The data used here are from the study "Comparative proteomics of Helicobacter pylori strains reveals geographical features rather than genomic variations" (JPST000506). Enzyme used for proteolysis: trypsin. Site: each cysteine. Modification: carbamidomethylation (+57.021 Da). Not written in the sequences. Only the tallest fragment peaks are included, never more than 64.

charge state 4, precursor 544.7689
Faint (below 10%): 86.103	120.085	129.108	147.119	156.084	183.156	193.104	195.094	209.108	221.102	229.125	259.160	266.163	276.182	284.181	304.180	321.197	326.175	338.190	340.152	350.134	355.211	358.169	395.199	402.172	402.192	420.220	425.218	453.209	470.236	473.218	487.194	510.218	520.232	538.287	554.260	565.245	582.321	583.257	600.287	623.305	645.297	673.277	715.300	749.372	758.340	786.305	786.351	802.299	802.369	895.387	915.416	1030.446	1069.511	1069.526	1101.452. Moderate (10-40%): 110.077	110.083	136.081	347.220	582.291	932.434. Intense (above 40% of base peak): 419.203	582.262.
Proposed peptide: RFDYPIDSLHGYEIDAHK
Confidence in the match: 0.99
Matched intensity: 54%; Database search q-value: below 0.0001; Observed mass: 2175.046 Da
Ions assigned:
y1	147.119
y2	284.181
y3	355.211
y4	470.236
y8	932.434
y9	1069.511
y13(2+)	749.372
b2	304.180
b3	419.203
b4	582.262
b5(2+)	340.152
b9(2+)	554.260
y2-18	266.163
y3-17	338.190
y4-17	453.209
y8-17	915.416
b3-17	402.172
b4-17	565.245
a1	129.108
a2	276.182
internal PID	326.175
internal GYE	350.134
internal SLHG	395.199
internal HGYE	487.194
b4 M+1	583.257